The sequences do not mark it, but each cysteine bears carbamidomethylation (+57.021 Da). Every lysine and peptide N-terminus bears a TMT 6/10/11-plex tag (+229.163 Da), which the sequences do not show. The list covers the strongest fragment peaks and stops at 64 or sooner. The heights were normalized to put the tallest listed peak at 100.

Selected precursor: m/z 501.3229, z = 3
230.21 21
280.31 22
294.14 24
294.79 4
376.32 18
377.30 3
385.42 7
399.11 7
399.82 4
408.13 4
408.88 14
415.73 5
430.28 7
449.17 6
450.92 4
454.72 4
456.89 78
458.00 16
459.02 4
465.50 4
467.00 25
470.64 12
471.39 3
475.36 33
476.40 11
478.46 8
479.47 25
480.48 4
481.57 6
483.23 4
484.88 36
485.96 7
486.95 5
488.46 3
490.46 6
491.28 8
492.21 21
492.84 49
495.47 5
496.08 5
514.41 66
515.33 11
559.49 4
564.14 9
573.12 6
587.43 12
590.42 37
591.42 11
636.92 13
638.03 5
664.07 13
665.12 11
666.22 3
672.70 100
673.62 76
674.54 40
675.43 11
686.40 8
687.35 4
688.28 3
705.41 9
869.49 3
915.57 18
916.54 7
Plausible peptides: {"LGCLQLLVK": "70%", "something else": "30%"}
Annotated peaks: y1+ (376.32) | y2+ (475.36) | b7++ (514.41) | b8++ (564.14) | y1+ isotope (377.30) | y2+ isotope (476.40)

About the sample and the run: Organism of origin: Homo sapiens. Cleaved with trypsin. Spectra were acquired by CID fragmentation; the instrument was Orbitrap Fusion. Low-resolution MS/MS; allow 0.5 m/z on fragment masses.